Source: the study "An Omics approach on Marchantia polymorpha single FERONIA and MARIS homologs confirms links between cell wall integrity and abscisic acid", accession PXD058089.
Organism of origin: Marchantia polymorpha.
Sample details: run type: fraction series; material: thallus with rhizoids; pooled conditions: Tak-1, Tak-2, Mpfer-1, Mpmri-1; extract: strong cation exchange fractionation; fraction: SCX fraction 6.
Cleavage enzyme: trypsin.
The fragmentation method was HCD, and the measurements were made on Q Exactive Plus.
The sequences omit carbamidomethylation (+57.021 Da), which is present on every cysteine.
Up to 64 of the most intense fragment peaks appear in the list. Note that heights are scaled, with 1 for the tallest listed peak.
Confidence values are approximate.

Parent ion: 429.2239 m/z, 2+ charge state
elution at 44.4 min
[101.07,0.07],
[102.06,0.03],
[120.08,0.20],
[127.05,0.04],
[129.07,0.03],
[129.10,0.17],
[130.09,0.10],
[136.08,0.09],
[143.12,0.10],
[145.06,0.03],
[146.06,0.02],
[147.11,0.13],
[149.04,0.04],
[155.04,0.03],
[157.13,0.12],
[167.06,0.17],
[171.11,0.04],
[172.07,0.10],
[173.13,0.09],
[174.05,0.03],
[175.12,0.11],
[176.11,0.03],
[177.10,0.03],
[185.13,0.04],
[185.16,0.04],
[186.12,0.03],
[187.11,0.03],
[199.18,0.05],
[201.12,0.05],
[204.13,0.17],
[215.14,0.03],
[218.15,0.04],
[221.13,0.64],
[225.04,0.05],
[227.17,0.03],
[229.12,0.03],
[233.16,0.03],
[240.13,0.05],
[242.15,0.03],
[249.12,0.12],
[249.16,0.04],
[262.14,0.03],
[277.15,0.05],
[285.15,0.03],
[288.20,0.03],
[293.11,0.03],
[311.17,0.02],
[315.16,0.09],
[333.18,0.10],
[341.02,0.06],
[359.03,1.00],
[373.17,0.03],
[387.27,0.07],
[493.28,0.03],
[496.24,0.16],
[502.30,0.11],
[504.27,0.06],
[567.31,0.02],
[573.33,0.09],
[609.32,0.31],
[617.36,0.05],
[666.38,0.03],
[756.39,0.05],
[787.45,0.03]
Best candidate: TFLYEGK
ID confidence: 99%
Modified residues: none
Chemical formula: C41H60N8O12
Theoretical neutral mass: 856.4331 Da
Precursor mass error: +0.2 ppm
Bonds covered: 6 of 6
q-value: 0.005
Termini: one end was not made by the enzyme
Residues whose order the peaks leave open: none
Peak labels:
[101.07,0.07] [none],
[102.06,0.03] [imm E],
[120.08,0.20] [imm F],
[127.05,0.04] [none],
[129.07,0.03] [none],
[129.10,0.17] [y1-18],
[130.09,0.10] [y1-17],
[136.08,0.09] [imm Y],
[143.12,0.10] [none],
[145.06,0.03] [none],
[146.06,0.02] [none],
[147.11,0.13] [y1],
[149.04,0.04] [none],
[155.04,0.03] [none],
[157.13,0.12] [none],
[167.06,0.17] [none],
[171.11,0.04] [none],
[172.07,0.10] [none],
[173.13,0.09] [none],
[174.05,0.03] [none],
[175.12,0.11] [none],
[176.11,0.03] [none],
[177.10,0.03] [none],
[185.13,0.04] [none],
[185.16,0.04] [none],
[186.12,0.03] [y2-18],
[187.11,0.03] [y2-17],
[199.18,0.05] [none],
[201.12,0.05] [none],
[204.13,0.17] [y2],
[215.14,0.03] [none],
[218.15,0.04] [none],
[221.13,0.64] [a2],
[225.04,0.05] [none],
[227.17,0.03] [none],
[229.12,0.03] [none],
[233.16,0.03] [none],
[240.13,0.05] [none],
[242.15,0.03] [none],
[249.12,0.12] [b2],
[249.16,0.04] [none],
[262.14,0.03] [none],
[277.15,0.05] [none],
[285.15,0.03] [none],
[288.20,0.03] [none],
[293.11,0.03] [none],
[311.17,0.02] [none],
[315.16,0.09] [y3-18],
[333.18,0.10] [y3],
[341.02,0.06] [none],
[359.03,1.00] [none],
[373.17,0.03] [none],
[387.27,0.07] [none],
[493.28,0.03] [none],
[496.24,0.16] [y4],
[502.30,0.11] [none],
[504.27,0.06] [none],
[567.31,0.02] [none],
[573.33,0.09] [none],
[609.32,0.31] [y5],
[617.36,0.05] [none],
[666.38,0.03] [none],
[756.39,0.05] [y6],
[787.45,0.03] [none]